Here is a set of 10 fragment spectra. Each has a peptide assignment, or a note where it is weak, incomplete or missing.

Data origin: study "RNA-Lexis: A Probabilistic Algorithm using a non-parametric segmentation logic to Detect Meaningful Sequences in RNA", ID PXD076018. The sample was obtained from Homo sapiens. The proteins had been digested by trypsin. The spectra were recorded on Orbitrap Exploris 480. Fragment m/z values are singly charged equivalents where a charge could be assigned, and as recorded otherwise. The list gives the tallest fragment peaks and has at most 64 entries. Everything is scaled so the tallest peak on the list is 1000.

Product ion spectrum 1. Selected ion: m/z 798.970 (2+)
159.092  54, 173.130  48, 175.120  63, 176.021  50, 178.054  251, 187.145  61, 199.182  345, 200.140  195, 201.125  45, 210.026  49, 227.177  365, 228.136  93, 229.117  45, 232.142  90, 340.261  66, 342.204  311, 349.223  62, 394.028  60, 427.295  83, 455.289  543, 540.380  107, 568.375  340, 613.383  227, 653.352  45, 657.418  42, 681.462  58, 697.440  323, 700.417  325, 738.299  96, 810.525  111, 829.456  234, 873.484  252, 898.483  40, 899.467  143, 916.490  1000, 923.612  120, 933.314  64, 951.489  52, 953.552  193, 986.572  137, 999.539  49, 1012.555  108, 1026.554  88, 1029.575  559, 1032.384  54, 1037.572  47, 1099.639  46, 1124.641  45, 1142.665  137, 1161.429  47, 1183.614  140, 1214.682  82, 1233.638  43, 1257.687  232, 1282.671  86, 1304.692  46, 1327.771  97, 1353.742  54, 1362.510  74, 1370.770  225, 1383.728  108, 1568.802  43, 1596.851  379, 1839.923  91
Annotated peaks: 173.130 int. IS-CO, 175.120 y1, 199.182 a2, 201.125 int. IS, 227.177 b2, 232.142 y2, 340.261 b3, 342.204 int. ILD, 427.295 a4, 455.289 b4, 540.380 a5, 568.375 b5, 613.383 y5, 681.462 b6, 700.417 y6, 829.456 y7, 898.483 y8-H2O, 899.467 y8-NH3, 916.490 y8, 1012.555 y9-NH3, 1029.575 y9, 1124.641 y10-H2O, 1142.665 y10, 1257.687 y11, 1353.742 y12-NH3, 1370.770 y12
Call: IILDLISESPIK[Carbamyl]GR
Estimated probability: 90%
Modifications: carbamylation on K12
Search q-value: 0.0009
Protein's organism: Homo sapiens

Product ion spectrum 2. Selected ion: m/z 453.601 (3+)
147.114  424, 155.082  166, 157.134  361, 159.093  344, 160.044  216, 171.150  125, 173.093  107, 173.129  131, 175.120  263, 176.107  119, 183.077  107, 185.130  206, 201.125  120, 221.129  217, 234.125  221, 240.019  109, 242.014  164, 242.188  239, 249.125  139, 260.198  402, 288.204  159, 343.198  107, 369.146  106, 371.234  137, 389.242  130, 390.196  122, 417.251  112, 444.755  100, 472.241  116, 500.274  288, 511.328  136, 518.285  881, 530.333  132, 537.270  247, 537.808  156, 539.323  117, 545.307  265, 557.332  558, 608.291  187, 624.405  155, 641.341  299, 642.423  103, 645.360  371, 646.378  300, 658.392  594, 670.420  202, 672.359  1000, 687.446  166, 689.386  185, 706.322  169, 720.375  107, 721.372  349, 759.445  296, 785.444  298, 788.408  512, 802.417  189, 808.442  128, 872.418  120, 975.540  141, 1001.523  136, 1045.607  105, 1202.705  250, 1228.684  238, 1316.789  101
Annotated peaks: 147.114 y1, 242.188 b2, 260.198 y2, 371.234 y3-H2O, 389.242 y3, 500.274 y4-H2O, 518.285 y4, 539.323 b5-H2O, 557.332 b5, 642.423 a6, 670.420 b6, 672.359 y5-NH3, 689.386 y5, 785.444 y6-NH3, 1001.523 y8-NH3, 1228.684 y10-NH3
Call: LKVSELK[Carbamyl]EELK
Estimated probability: 90%
Modifications: carbamylation on K7
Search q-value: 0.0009
Protein's organism: Homo sapiens

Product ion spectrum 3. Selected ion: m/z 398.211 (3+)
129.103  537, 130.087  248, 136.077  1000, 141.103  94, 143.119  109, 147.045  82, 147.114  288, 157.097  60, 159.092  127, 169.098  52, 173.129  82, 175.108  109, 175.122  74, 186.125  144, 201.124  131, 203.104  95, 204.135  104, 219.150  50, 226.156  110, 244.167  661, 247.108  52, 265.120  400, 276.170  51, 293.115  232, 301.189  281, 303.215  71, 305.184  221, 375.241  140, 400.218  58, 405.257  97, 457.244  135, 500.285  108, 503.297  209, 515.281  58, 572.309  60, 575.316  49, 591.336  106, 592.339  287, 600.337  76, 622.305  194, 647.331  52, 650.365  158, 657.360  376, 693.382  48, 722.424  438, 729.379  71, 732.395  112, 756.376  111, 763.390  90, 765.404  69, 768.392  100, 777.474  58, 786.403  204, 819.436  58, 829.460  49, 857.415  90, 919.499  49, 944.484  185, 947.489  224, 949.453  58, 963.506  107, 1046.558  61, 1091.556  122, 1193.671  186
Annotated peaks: 129.103 y1-H2O, 130.087 y1-NH3, 136.077 immonium Y, 147.114 y1, 226.156 y2-H2O, 244.167 y2, 265.120 a2, 293.115 b2, 457.244 int. KGVD[Carbamidomethyl], 515.281 y4, 572.309 y5, 949.453 b8
Call: YESLKGVD[Carbamidomethyl]PK
Estimated probability: 35%
Not ruled out: YESLK[Carbamidomethyl]GVDPK (30%); [Carbamidomethyl]-YESLKGVDPK (5%)
These differ only in where the modification sits.

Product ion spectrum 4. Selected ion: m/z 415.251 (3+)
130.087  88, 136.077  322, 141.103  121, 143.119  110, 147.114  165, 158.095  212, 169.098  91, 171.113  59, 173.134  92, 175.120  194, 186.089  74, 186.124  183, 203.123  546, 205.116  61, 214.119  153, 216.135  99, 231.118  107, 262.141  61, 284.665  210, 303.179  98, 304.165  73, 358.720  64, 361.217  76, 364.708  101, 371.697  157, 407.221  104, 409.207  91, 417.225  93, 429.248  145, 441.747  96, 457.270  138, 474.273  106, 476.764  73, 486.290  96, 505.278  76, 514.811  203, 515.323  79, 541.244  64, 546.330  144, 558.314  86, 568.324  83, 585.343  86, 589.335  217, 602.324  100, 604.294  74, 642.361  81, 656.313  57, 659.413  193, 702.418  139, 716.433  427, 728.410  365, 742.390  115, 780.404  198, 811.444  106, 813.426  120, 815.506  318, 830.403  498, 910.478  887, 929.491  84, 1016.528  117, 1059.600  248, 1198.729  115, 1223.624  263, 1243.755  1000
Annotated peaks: 130.087 y1-NH3, 147.114 y1, 216.135 b2, 262.141 y2, 358.720 y6++, 429.248 b5, 514.811 y10++, 546.330 y4, 585.343 b7, 659.413 y5, 716.433 y6, 815.506 y7
Call: SKGGVVGIK[Carbamidomethyl]VDK
Estimated probability: 75%

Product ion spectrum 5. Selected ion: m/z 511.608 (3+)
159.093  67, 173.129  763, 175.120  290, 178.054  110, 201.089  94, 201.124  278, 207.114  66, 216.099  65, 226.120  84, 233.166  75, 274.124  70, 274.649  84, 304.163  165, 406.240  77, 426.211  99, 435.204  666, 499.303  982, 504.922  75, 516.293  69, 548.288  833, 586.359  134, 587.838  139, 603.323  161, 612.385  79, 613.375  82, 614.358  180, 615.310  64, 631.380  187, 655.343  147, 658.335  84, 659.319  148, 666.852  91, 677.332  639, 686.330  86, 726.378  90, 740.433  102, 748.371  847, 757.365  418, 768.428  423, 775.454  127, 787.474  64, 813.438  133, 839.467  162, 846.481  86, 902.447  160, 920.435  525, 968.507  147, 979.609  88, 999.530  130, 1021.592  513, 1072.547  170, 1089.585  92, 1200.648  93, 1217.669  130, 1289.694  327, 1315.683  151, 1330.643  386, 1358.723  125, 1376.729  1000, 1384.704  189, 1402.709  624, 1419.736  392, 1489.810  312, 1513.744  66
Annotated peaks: 173.129 a2, 175.120 y1, 201.089 int. AE, 201.124 b2, 274.649 y4++, 304.163 y2, 435.204 y3, 548.288 y4, 586.359 a6, 614.358 b6, 658.335 y11-NH3++, 659.319 y5-H2O, 666.852 y11++, 677.332 y5, 748.371 y6, 768.428 b7-NH3, 839.467 b8-NH3, 902.447 y7-NH3, 968.507 b9-NH3, 1072.547 y9-NH3, 1089.585 y9, 1200.648 y10-NH3, 1217.669 y10, 1315.683 y11-NH3, 1358.723 b12, 1402.709 y12-NH3, 1419.736 y12
Call: LSDKGLK[Carbamyl]AELMER
Estimated probability: 90%
Modifications: carbamylation on K7
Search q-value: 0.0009
Protein's organism: Homo sapiens

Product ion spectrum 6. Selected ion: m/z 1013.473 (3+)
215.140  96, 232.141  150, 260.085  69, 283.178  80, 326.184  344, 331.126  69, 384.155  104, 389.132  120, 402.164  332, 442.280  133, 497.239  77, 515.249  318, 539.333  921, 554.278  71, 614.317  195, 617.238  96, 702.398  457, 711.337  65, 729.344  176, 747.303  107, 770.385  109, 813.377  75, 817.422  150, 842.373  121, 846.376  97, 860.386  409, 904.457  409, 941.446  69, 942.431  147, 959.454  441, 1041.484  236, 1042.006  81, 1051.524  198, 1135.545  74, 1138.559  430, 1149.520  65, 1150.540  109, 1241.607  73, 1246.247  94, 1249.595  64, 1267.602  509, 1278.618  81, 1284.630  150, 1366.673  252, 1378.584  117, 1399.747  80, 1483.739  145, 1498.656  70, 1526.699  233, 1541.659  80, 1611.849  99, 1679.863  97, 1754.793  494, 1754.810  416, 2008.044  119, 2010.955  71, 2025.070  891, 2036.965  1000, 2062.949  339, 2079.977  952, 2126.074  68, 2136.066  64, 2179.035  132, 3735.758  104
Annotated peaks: 232.141 y2, 326.184 int. PGK[Carbamyl], 331.126 b4, 384.155 b5-H2O, 389.132 int. PMC[Carbamidomethyl], 402.164 b5, 442.280 y4, 497.239 b6-H2O, 515.249 b6, 539.333 y5, 554.278 int. PGK[Carbamyl]PM, 614.317 b7, 702.398 y6, 711.337 b8-H2O, 729.344 b8, 817.422 y7, 842.373 b9-H2O, 860.386 b9, 904.457 y8, 941.446 b10-H2O, 942.431 b18-NH3++, 959.454 b10, 1051.524 y9, 1138.559 y10, 1249.595 y11-H2O, 1267.602 y11, 1284.630 b13, 1366.673 y12, 1526.699 y13, 1754.793 y15, 2062.949 y18-NH3, 2079.977 y18, 2179.035 y19
Call: SGDAAIVDMVPGK[Carbamyl]PMC[Carbamidomethyl]VESFSDYPPLGR
Estimated probability: 90%
Modifications: carbamylation on K13 and carbamidomethylation on C16
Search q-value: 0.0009

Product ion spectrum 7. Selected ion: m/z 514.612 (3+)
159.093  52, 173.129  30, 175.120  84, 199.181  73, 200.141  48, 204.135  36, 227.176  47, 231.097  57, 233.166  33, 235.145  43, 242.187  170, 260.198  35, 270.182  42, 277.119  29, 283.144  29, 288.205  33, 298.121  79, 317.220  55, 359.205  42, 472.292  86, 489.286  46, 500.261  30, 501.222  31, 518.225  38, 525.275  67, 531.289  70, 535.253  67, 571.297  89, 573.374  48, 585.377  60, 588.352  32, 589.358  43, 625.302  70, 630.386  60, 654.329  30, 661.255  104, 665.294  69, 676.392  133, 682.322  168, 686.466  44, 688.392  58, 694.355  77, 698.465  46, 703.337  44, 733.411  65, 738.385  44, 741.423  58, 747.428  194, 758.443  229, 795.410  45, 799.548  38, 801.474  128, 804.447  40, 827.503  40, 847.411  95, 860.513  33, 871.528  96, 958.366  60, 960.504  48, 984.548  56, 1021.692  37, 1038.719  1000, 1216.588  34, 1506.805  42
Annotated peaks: 242.187 y2-H2O, 260.198 y2, 518.225 b4-NH3, 535.253 b4, 589.358 y5, 654.329 a5, 665.294 b5-NH3, 676.392 y6, 682.322 b5, 747.428 y7, 795.410 b6, 860.513 y8
Call: [Carbamidomethyl]-KYDAFLASESLIK
Estimated probability: 50%
Not ruled out: K[Carbamidomethyl]YDAFLASESLIK (15%)
These differ only in where the modification sits.

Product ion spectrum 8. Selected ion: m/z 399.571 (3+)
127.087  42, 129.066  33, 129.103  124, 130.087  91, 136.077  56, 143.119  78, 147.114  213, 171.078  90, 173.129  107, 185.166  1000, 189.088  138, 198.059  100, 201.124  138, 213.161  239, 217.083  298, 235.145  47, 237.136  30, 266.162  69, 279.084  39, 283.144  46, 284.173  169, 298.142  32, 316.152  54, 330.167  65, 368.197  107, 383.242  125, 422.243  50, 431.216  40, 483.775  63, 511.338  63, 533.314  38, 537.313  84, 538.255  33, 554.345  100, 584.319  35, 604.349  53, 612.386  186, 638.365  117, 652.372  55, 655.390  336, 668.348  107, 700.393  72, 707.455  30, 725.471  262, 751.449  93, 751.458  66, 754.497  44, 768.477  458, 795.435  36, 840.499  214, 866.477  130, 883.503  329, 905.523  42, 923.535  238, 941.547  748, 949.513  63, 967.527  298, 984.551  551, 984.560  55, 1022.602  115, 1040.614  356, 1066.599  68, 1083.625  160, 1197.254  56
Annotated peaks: 129.103 y1-H2O, 130.087 y1-NH3, 147.114 y1, 173.129 int. VT-CO, 185.166 a2, 189.088 int. TD-CO, 201.124 int. VT, 213.161 b2, 217.083 int. TD, 237.136 int. VH, 266.162 y2-H2O, 284.173 y2, 298.142 int. VTD-H2O, 316.152 int. VTD, 330.167 int. TDL, 383.242 y3, 431.216 int. TDLT, 483.775 y8-H2O++, 533.314 y9-H2O++, 537.313 y4-NH3, 554.345 y4, 638.365 y5-NH3, 655.390 y5, 751.449 y6-NH3, 768.477 y6, 866.477 y7-NH3, 883.503 y7, 967.527 y8-NH3, 984.551 y8, 1066.599 y9-NH3, 1083.625 y9
Call: LVTDLTK[Carbamyl]VHK
Estimated probability: 85%
Modifications: carbamylation on K7
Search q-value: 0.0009
Protein's organism: Bos taurus

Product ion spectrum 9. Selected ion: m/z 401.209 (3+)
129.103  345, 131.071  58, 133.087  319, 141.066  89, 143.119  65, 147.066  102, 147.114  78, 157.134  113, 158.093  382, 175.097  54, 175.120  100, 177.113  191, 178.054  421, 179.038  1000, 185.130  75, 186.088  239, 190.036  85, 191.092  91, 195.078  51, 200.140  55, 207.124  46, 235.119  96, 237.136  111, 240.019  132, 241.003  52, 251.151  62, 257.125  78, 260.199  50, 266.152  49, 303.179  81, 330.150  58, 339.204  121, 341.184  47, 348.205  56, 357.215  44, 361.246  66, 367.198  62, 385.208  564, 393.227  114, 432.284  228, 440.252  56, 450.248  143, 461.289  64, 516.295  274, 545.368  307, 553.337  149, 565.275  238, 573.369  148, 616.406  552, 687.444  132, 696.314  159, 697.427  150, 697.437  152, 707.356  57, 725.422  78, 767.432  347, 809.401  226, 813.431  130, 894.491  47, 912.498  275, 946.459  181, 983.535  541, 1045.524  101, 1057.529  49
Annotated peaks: 129.103 a1, 158.093 y1-NH3, 175.120 y1, 303.179 y2, 393.227 b3, 450.248 y3, 565.275 y4, 696.314 y5, 809.401 y6, 946.459 y7, 1045.524 y8
Call: [Carbamidomethyl]-VVHIMDFQR
Estimated probability: 75%
Not ruled out: VVH[Carbamidomethyl]IMDFQR (10%)
These differ only in where the modification sits.
Protein's organism: Homo sapiens

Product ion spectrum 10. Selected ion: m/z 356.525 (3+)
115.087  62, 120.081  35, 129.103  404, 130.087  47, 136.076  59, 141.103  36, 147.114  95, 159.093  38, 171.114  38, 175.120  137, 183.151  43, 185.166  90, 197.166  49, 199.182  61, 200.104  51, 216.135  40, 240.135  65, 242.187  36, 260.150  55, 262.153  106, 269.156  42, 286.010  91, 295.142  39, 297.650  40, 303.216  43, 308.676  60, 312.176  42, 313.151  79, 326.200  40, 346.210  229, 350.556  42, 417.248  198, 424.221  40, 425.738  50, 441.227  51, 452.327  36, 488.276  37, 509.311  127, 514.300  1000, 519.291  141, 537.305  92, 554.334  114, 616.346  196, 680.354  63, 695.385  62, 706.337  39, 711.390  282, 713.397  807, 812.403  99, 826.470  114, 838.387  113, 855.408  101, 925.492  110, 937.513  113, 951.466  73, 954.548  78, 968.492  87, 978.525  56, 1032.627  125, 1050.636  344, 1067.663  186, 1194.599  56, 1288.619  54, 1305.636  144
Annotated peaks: 175.120 y1, 185.166 a2, 312.176 y2, 441.227 y3, 838.387 y6-NH3, 855.408 y6, 951.466 y7-NH3, 968.492 y7
Call: VLDQK[Carbamyl]EHR
Estimated probability: 30%
Not ruled out: [Carbamyl]-VLDQKEHR (10%)
These differ only in where the modification sits.